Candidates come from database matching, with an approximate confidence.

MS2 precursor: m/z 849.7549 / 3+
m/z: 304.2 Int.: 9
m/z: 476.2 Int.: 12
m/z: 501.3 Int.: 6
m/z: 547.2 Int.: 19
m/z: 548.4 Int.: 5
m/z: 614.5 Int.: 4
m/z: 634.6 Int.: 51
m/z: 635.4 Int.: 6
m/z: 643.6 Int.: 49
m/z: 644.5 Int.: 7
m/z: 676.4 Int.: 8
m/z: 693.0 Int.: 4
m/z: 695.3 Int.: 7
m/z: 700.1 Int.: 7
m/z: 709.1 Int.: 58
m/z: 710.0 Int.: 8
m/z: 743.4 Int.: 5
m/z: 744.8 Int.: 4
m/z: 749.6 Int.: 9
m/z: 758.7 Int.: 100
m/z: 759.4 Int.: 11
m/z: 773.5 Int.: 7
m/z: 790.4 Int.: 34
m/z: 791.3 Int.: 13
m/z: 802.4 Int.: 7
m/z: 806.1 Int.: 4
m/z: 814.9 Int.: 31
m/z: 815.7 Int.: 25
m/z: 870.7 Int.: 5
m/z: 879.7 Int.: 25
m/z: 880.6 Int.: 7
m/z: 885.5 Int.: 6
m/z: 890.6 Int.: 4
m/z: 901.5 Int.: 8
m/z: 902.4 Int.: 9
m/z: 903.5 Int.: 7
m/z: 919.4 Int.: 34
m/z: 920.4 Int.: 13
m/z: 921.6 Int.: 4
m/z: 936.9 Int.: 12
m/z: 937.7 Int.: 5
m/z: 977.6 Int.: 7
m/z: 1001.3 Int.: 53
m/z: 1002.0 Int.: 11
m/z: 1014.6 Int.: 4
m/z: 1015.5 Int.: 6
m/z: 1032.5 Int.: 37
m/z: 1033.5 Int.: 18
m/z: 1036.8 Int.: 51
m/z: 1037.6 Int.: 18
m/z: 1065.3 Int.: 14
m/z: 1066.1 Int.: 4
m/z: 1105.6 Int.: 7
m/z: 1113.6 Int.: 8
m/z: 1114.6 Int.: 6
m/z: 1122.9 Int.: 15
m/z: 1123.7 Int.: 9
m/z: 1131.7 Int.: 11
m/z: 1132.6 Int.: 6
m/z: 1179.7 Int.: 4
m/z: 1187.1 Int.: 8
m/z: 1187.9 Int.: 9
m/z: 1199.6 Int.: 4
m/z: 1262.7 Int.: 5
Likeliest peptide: SLDHHIVTPLTAMVIENEAGDER
Conf.: 99%
Modified residues: none
Chemical formula: C108H175N31O38S
Precursor mass error: -0.2 ppm
Explained intensity: 75%
Cleavage: one end was not made by the enzyme
Residues whose order the peaks leave open: S1-V7, T8-A12
Interpreted peaks: b14++ = 758.7, b13++ = 709.1, b18++ = 1001.3, b19++ = 1036.8, b12-H2O++ = 634.6, b12++ = 643.6, y9 = 1032.5, y8 = 919.4, y7 = 790.4, b15++ = 814.9, b16++ = 879.7, y5 = 547.2, y9 iso1 = 1033.5, b21++ = 1122.9, b20++ = 1065.3, y7 iso1 = 791.3, y8 iso1 = 920.4, b17++ = 936.9, y4 = 476.2, y10 = 1131.7, y8-NH3 = 902.4, b14-H2O++ = 749.6, y2 = 304.2, y6 = 676.4, b22++ = 1187.1, b7 = 802.4, b8-H2O = 885.5, y10 iso1 = 1132.6, y9-NH3 = 1015.5, y11 = 1262.7, y5 iso1 = 548.4

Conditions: The protease used was trypsin. These are CID spectra acquired on LTQ Orbitrap Velos. Fragment tolerance: 0.5 m/z.